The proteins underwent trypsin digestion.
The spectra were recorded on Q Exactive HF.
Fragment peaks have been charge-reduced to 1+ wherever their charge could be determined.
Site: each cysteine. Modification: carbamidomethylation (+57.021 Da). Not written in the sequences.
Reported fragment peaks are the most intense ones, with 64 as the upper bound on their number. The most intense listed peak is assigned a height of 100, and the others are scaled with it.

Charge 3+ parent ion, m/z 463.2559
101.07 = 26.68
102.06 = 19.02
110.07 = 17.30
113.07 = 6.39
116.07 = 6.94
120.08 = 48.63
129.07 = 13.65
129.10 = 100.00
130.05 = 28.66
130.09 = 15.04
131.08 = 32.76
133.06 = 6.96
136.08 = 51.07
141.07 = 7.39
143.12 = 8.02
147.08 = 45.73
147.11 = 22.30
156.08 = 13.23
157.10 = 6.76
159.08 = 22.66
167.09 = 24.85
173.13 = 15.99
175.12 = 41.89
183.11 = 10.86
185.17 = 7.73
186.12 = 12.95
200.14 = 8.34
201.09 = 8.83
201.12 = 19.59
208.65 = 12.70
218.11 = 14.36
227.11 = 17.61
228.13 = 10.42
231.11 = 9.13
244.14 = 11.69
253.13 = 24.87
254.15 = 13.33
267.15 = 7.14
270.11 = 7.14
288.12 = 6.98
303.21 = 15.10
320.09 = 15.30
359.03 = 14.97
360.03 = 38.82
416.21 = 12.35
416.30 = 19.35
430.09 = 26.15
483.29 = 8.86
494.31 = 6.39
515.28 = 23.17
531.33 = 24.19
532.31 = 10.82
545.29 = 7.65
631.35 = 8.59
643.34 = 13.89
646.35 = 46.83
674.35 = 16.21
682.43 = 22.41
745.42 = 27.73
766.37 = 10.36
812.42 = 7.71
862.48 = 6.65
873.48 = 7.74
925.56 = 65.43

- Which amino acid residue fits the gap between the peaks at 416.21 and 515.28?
  Gap of 99.07 observed, consistent with residue mass 99.07 for valine (V).

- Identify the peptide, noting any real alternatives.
  KGTEVQVDDIKR (confidence 99%)

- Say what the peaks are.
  {"175.12": "y(1)", "303.21": "y(2)", "416.30": "y(3)", "208.65": "y(3)(2+)", "531.33": "y(4)", "646.35": "y(5)", "745.42": "y(6)", "873.48": "y(7)", "186.12": "b(2)", "416.21": "b(4)", "515.28": "b(5)", "643.34": "b(6)", "200.14": "y(3)-NH3(2+)", "270.11": "int GTE-H2O", "288.12": "int GTE", "101.07": "immonium Q", "102.06": "immonium E"}

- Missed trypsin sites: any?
  2 left uncut: after K1 and K11.

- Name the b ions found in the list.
  b2, b4, b5 and b6.

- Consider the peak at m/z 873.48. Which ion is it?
  The signal at m/z 873.48 is annotated y(7): the last 7 residues (QVDDIKR), charge 1+.